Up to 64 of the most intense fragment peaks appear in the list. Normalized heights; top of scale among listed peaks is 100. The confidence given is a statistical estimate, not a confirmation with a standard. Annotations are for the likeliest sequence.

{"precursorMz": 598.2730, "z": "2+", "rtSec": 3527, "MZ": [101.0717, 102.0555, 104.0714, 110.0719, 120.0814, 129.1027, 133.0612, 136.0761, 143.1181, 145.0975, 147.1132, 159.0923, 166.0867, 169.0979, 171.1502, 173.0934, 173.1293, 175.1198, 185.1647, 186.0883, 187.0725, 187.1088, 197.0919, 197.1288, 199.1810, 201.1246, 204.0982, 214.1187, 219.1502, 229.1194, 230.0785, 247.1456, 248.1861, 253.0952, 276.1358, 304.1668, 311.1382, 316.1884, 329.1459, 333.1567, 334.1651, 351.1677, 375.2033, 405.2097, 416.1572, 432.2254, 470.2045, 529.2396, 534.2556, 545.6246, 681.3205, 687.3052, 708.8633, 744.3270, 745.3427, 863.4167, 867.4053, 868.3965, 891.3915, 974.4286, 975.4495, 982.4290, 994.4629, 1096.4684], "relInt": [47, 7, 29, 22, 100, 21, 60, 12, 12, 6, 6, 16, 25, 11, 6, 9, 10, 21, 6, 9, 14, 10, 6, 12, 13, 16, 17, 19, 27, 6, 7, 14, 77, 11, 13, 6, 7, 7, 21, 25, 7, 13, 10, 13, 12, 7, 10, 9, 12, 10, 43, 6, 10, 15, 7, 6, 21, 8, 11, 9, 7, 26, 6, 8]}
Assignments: 175.1198: y1 +R, 304.1668: y2 +E, 405.2097: y3 +T, 534.2556: y4 +E, 681.3205: y5 +F, 867.4053: y6 +W, 982.4290: y7 +D, 1096.4684: y8 +N, 214.1187: b2 +VN, 329.1459: b3 +D, 197.0919: b2-NH3, 311.1382: b3-H2O, 416.1572: int NDW, 102.0555: immonium E, 120.0814: immonium F, 159.0923: immonium W
ID: VNDWFETER - 99%
Modifications: none; Theoretical neutral mass: 1194.5306 Da; Cleavages seen: 8 of 8; Measured neutral mass: 1194.531 Da

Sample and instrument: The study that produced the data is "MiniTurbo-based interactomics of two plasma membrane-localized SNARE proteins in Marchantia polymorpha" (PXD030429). Sample from Marchantia polymorpha. The peptides result from digestion with trypsin. Data were collected with HCD fragmentation on Q Exactive.